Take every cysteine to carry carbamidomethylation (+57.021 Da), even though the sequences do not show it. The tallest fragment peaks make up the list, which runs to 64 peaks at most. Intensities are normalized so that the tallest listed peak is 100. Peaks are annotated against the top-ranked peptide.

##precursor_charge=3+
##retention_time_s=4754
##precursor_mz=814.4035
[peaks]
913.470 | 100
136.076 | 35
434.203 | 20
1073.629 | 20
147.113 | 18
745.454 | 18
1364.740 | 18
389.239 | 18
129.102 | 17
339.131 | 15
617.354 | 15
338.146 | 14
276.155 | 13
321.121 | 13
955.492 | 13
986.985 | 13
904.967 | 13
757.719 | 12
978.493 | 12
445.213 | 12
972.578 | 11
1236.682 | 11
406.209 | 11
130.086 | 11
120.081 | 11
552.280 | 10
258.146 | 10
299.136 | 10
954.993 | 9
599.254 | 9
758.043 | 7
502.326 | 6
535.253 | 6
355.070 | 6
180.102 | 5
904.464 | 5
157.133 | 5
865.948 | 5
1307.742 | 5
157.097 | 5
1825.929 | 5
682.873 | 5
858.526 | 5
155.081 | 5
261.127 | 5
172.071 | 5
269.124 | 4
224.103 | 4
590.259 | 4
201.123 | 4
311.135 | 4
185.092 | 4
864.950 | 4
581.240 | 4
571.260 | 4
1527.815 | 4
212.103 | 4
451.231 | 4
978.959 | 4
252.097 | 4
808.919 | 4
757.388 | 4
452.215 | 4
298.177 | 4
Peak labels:
ion	m/z
y17++	913.47
immonium Y	136.08
y9	1073.63
y1	147.11
y6	745.45
y12	1364.74
y3	389.24
y1-H2O	129.10
b4-NH3	339.13
y5	617.35
b4-H2O	338.15
y2	276.16
y18-CH4SO++ isotope	955.49
y18++	986.99
y17-NH3++	904.97
internal PSLM[Oxidation]	445.21
y8	972.58
y10	1236.68
y1-NH3	130.09
b6-CH4SO	552.28
y2-H2O	258.15
internal PGGS	299.14
y18-CH4SO++	954.99
b6-NH3	599.25
y4	502.33
y17-H2O++	904.46
internal PS-CO	157.10
y17	1825.93
y12++	682.87
y7	858.53
internal GP	155.08
internal LM[Oxidation]	261.13
b2	172.07
b3	269.12
internal SL	201.12
internal PS	185.09
y16++	864.95
y13	1527.82
internal PGG	212.10
b5-H2O	451.23
b3-NH3	252.10
y21+++	757.39
b5-NH3	452.22
internal PSL	298.18
Candidate sequences:
- NGPSLM[Oxidation]PGGSYGAYTNIKDILEK (99%)
Mods: oxidation on M6
Molecular formula: C107H169N27O36S
Precursor mass error: -2.4 ppm
Cleavages seen: 17 of 22
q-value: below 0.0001
Protein match: 6-phosphogluconate dehydrogenase, decarboxylating (LOC101263001, A0A3Q7JBP6)
Position in protein: 146-168
Taxon: Solanum lycopersicum
Neutral mass: 2440.189 Da
Residues the ladder does not order: N1-G2, S4-L5, G8-S10, G12-A13

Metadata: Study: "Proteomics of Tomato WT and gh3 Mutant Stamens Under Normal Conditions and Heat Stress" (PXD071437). Organism(s): Solanum lycopersicum. Experimental condition: strain: Micro-Tom; material: stamens from 10 mm floral buds. The peptides come from proteins digested with trypsin. Measurements were performed with Q Exactive as the instrument.